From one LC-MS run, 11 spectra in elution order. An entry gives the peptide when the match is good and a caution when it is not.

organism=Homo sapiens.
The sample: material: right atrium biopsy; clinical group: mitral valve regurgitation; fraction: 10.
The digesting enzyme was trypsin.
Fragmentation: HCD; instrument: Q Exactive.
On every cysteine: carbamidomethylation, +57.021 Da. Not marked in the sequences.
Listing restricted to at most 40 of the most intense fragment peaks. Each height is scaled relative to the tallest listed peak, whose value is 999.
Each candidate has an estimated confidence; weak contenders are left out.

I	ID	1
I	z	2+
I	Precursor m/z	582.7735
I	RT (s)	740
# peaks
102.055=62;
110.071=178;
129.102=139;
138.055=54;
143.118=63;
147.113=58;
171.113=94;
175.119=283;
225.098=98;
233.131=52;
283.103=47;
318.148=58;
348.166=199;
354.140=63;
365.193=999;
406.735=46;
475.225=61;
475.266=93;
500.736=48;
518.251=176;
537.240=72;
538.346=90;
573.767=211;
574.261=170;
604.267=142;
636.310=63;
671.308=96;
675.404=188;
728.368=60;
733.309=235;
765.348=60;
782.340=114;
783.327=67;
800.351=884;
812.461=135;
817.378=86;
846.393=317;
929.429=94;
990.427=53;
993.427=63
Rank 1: ENREVGDW[Trp->Kynurenin]R (probable, 90%)
Fragment assignments: 102.055 [a1], 175.119 [y1], 348.166 [y2-NH3], 365.193 [y2], 518.251 [y8^2+], 537.240 [y4], 573.767 [p-H2O^2+], 574.261 [p-NH3^2+], 636.310 [y5], 765.348 [y6], 782.340 [b7-H2O], 783.327 [b7-NH3], 800.351 [b7], 990.427 [b8]

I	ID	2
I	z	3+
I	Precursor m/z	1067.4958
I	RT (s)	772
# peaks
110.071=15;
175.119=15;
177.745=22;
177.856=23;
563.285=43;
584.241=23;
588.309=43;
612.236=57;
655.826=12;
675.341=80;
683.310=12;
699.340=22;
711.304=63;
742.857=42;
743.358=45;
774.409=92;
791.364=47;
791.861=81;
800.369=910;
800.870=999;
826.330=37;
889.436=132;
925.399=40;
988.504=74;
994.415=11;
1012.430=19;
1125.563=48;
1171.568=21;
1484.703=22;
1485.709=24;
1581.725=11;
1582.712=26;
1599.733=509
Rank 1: unknown

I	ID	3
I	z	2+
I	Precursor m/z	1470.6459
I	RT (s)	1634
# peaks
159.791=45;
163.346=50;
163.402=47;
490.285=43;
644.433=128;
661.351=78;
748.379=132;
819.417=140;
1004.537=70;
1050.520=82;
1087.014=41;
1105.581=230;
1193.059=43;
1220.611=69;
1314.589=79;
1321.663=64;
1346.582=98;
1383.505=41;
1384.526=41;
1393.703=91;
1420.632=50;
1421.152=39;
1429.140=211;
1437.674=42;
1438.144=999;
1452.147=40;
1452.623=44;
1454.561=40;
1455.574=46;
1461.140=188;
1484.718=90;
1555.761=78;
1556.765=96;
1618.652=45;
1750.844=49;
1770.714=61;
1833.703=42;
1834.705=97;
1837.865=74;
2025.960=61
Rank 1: SCSGVM[Oxidation]EFSTSGHAYTDTGKASGNLETK with an M+2 precursor (probable, 90%)
Fragment assignments: 490.285 [y4], 661.351 [y6], 748.379 [y7], 819.417 [y8], 1004.537 [y10], 1105.581 [y11], 1220.611 [y12], 1321.663 [y13], 1383.505 [b13], 1454.561 [b14], 1455.574 [b14 M+1], 1461.140 [p-NH3^2+], 1484.718 [y14], 1555.761 [y15], 1556.765 [y15 M+1], 1833.703 [b17], 1834.705 [b17 M+1]

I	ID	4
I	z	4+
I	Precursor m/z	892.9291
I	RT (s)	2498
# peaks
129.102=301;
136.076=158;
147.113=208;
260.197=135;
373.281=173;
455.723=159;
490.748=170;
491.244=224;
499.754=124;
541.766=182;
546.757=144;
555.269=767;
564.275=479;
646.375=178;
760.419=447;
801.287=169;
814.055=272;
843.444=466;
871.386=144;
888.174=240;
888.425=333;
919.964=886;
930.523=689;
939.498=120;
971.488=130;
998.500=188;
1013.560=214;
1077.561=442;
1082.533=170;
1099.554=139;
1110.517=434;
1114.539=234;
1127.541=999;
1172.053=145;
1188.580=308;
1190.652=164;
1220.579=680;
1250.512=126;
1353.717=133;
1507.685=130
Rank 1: unidentified

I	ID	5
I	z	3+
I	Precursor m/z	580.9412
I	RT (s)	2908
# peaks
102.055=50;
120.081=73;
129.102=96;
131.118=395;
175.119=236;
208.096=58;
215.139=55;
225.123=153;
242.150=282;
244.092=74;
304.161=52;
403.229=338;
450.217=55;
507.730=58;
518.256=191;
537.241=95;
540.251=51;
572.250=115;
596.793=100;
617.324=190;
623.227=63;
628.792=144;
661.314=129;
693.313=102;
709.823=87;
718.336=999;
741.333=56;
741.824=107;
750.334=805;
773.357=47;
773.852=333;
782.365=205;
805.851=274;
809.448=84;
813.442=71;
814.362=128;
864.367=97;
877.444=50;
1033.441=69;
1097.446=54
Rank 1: LQNEIEDLM[Oxidation]VDVER and a sodium ion in place of a proton (+21.982 Da), position not fixed by the fragments (probable, 90%)
Fragment assignments: 102.055 [imm E], 175.119 [y1], 225.123 [b2-NH3], 242.150 [b2], 244.092 [int(NE)], 304.161 [y2], 403.229 [y3], 507.730 [y8^2+], 518.256 [y4], 540.251 [y9-CH4SO^2+], 572.250 [y9^2+], 596.793 [y10-CH4SO^2+], 617.324 [y5], 628.792 [y10^2+], 661.314 [y11-CH4SO^2+], 693.313 [y11^2+], 718.336 [y12-CH4SO^2+], 741.333 [y12-H2O^2+], 741.824 [y12-NH3^2+], 750.334 [y12^2+], 782.365 [y13-CH4SO^2+], 805.851 [y13-NH3^2+], 813.442 [y7-CH4SO], 814.362 [y13^2+], 864.367 [b7], 877.444 [y7]

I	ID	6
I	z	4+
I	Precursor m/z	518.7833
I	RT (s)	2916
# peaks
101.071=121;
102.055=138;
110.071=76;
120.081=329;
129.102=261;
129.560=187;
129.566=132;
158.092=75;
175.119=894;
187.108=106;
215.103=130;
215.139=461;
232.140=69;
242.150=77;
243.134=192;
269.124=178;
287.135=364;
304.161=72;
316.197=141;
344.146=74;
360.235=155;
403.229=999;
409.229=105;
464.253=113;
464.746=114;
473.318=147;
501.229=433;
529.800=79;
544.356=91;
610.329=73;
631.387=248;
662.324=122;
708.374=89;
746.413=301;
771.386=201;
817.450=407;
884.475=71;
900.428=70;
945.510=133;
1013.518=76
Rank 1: LEGDLKDLELQADSAIKGR with an M+1 precursor (confident, 99%)
Fragment assignments: 101.071 [imm Q], 102.055 [imm E], 158.092 [y1-NH3], 175.119 [y1], 215.139 [a2], 232.140 [y2], 242.150 [int(LQ)], 243.134 [b2], 316.197 [y6^2+], 360.235 [y3], 409.229 [y8^2+], 464.253 [y9-H2O^2+], 464.746 [y9-NH3^2+], 473.318 [y4], 529.800 [y10^2+], 544.356 [y5], 610.329 [y17^3+], 631.387 [y6], 708.374 [y13^2+], 746.413 [y7], 771.386 [b7], 817.450 [y8], 884.475 [b8], 945.510 [y9], 1013.518 [b9]

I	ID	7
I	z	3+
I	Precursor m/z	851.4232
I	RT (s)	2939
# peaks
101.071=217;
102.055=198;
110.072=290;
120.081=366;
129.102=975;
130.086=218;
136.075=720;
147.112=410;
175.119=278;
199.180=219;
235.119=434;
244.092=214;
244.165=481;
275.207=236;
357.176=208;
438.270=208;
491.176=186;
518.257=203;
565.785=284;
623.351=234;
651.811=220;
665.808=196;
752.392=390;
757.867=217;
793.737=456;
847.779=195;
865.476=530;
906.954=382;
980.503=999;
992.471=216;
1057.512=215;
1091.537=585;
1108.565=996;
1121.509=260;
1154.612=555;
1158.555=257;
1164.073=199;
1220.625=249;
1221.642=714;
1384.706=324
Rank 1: GDPHEMKITSAYLQDIENAYKK with an M+1 precursor (probable, 90%)
Fragment assignments: 101.071 [imm Q], 102.055 [imm E], 110.072 [imm H], 129.102 [y1-H2O], 130.086 [y1-NH3], 136.075 [imm Y], 147.112 [y1], 235.119 [int(PH)], 244.092 [int(QD)], 275.207 [y2], 357.176 [int(LQD)], 438.270 [y3], 623.351 [y5], 665.808 [b12^2+], 752.392 [y6], 793.737 [y20^3+], 865.476 [y7], 980.503 [y8], 1091.537 [y9-NH3], 1108.565 [y9], 1221.642 [y10], 1384.706 [y11]

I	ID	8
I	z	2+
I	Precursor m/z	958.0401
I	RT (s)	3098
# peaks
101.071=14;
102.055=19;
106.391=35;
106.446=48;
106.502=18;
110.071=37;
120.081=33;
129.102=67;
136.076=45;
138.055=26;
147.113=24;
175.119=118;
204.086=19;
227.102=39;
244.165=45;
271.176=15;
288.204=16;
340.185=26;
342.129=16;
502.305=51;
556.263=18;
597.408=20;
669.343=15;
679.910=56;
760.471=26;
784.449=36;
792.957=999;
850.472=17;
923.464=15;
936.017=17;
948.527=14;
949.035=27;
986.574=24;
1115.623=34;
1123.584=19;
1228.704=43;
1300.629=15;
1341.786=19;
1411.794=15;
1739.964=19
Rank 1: ITDPEILESRYPVILR with an M+1 precursor (confident, 99%)
Fragment assignments: 102.055 [imm E], 136.076 [imm Y], 175.119 [y1], 227.102 [int(PE)], 271.176 [y2-NH3], 288.204 [y2], 340.185 [int(PEI)], 342.129 [int(DPE)], 502.305 [y8^2+], 556.263 [b5], 597.408 [y5], 669.343 [b6], 679.910 [y11^2+], 760.471 [y6], 784.449 [y13-NH3^2+], 792.957 [y13^2+], 850.472 [y14^2+], 948.527 [p-H2O^2+], 949.035 [p-H2O^2+ M+1], 986.574 [y8-NH3], 1115.623 [y9-NH3], 1228.704 [y10-NH3], 1341.786 [y11-NH3], 1739.964 [b15]

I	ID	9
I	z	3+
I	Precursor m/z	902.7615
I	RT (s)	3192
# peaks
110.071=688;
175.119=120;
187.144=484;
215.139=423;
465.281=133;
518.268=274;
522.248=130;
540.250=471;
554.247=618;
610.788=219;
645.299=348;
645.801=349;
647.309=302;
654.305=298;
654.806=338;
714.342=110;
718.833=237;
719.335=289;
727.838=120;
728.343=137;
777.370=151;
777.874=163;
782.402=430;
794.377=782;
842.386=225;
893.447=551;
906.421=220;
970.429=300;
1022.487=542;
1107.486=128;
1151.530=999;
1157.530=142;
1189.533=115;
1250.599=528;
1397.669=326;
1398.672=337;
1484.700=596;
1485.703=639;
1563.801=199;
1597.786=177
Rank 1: TLLHDM[Oxidation]DAGHLSFVEEVFENQTR with an M+2 precursor (confident, 99%)
Fragment assignments: 110.071 [imm H], 175.119 [y1], 187.144 [a2], 215.139 [b2], 465.281 [b4], 518.268 [y4], 554.247 [b10^2+], 610.788 [b11^2+], 645.299 [b12-H2O^2+], 645.801 [b12-H2O^2+ M+1], 647.309 [y5], 654.305 [b12^2+], 654.806 [b12^2+ M+1], 718.833 [b13-H2O^2+], 719.335 [b13-H2O^2+ M+1], 727.838 [b13^2+], 728.343 [b13^2+ M+1], 777.370 [b14^2+], 777.874 [b14^2+ M+1], 794.377 [y6], 893.447 [y7], 906.421 [b16^2+], 970.429 [b9], 1022.487 [y8], 1107.486 [b10], 1151.530 [y9], 1250.599 [y10], 1397.669 [y11], 1398.672 [y11 M+1], 1484.700 [y12], 1485.703 [y12 M+1], 1597.786 [y13]

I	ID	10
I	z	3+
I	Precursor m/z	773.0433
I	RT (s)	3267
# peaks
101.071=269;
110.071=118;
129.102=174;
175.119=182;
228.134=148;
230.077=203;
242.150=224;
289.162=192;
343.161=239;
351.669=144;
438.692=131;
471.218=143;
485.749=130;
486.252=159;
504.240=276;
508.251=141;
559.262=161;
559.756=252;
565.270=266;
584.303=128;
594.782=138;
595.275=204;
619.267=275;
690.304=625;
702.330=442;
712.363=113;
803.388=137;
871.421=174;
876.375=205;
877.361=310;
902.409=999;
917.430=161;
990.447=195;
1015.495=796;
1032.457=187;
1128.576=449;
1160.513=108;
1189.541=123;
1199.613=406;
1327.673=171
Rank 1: M[Oxidation]EKDLN[Deamidated]ELQALIEAHFENR (likely, 80%)
Fragment assignments: 101.071 [imm Q], 110.071 [imm H], 175.119 [y1], 242.150 [int(LQ)], 289.162 [y2], 351.669 [y5^2+], 486.252 [int(EKDL)], 508.251 [y8^2+], 559.756 [b9^2+], 565.270 [y4], 595.275 [b10^2+], 702.330 [y5], 712.363 [y12-NH3^2+], 877.361 [b7], 902.409 [y7], 990.447 [b8], 1015.495 [y8], 1128.576 [y9], 1189.541 [b10], 1199.613 [y10], 1327.673 [y11]

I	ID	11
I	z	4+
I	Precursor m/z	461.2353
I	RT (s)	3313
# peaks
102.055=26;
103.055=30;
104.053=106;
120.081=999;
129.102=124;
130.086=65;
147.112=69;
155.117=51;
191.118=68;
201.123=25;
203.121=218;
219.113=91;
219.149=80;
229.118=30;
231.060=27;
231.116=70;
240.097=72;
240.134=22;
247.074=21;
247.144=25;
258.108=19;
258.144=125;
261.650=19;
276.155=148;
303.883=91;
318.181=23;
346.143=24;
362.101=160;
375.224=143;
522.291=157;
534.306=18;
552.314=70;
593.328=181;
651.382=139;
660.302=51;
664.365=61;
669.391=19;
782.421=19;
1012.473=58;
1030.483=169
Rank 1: EQLKAVMDDFAAFVEK with an M+1 precursor (confident, 99%)
Fragment assignments: 102.055 [a1], 104.053 [imm M], 120.081 [imm F], 129.102 [y1-H2O], 130.086 [y1-NH3], 147.112 [y1], 191.118 [int(FA-CO)], 201.123 [int(VE-CO)], 203.121 [int(VM-CO)], 219.113 [int(FA)], 219.149 [int(FV-CO)], 229.118 [int(VE)], 231.060 [int(DD)], 231.116 [int(VM)], 240.097 [b2-H2O], 247.074 [int(MD)], 247.144 [int(FV)], 258.108 [b2], 258.144 [y2-H2O], 261.650 [y4^2+], 276.155 [y2], 318.181 [int(AFV)], 346.143 [int(VMD)], 362.101 [int(MDD)], 375.224 [y3], 522.291 [y4], 552.314 [b5-H2O], 593.328 [y5], 651.382 [b6-H2O], 664.365 [y6], 669.391 [b6], 782.421 [b7-H2O], 1012.473 [b9-H2O], 1030.483 [b9]